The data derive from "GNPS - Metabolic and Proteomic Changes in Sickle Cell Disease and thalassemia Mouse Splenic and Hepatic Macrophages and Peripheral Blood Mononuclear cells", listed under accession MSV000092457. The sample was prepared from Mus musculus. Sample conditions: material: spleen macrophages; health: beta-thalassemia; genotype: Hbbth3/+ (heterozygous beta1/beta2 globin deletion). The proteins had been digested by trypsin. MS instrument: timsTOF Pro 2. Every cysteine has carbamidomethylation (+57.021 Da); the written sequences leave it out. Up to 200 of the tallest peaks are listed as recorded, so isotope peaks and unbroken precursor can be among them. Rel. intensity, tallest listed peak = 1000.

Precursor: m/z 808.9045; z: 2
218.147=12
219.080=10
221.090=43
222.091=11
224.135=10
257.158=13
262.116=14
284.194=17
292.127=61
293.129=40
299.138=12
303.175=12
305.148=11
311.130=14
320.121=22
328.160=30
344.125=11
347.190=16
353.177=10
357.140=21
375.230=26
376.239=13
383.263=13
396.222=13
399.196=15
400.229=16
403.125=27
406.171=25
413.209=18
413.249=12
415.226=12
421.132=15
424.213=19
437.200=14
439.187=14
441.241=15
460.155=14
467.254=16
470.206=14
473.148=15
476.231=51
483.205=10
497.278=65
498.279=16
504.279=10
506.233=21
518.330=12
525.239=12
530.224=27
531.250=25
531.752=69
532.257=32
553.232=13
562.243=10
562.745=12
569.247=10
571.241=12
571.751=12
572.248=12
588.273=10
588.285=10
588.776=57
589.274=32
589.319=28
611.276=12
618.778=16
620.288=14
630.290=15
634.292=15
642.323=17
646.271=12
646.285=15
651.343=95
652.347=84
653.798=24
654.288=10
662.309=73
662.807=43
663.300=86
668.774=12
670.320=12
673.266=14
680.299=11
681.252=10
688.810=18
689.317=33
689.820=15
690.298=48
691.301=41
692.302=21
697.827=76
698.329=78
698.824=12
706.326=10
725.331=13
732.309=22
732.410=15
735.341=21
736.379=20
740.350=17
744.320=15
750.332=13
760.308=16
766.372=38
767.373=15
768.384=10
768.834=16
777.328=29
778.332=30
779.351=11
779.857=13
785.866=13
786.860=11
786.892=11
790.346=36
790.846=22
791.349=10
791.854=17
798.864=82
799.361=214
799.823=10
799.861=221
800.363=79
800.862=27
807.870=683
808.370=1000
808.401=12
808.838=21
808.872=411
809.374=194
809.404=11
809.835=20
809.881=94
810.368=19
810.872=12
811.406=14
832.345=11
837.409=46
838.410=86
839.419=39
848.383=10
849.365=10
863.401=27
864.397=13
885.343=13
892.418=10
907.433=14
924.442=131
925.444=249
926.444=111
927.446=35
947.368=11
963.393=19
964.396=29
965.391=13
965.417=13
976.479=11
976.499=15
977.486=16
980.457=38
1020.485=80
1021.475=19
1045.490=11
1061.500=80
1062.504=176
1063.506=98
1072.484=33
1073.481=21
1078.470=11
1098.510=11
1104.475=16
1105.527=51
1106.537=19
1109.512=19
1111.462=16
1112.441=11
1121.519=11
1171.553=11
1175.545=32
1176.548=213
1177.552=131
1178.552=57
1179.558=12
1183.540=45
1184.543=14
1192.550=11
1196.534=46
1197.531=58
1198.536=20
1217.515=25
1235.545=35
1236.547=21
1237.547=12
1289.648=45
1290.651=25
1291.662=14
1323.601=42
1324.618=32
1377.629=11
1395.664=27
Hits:
1) GAAQLAELQTQAAGCK (probable, 90%)
Chemical formula: C66H113N21O24S | Bond coverage: 8 of 15 | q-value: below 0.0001 | Organism: Mus musculus | Observed mass: 1615.794 Da | Residues the ladder does not order: G1-Q4, A12-K16
Identified fragments: 506.233 [y5], 634.292 [y6 +Q], 735.341 [y7 +T], 863.401 [y8 +Q], 976.499 [y9 +L], 1105.527 [y10 +E], 1176.548 [y11 +A], 588.776 [y11++], 1289.648 [y12 +L], 328.160 [b4], 441.241 [b5 +L], 311.130 [b4-NH3], 424.213 [b5-NH3], 413.249 [a5], 589.274 [y11++ iso1], 864.397 [y8 iso1], 1106.537 [y10 iso1], 1177.552 [y11 iso1], 1178.552 [y11 iso2], 1179.558 [y11 iso3], 1290.651 [y12 iso1], 1291.662 [y12 iso2]
Probable second peptide in the scan: GYAFNHSADFETVR (2+), giving 221.090 [b2], 292.127 [b3], 375.230 [y3], 504.279 [y4], 651.343 [y5], 690.298 [b6], 766.372 [y6], 777.328 [b7], 837.409 [y7], 924.442 [y8], 963.393 [b9], 1061.500 [y9]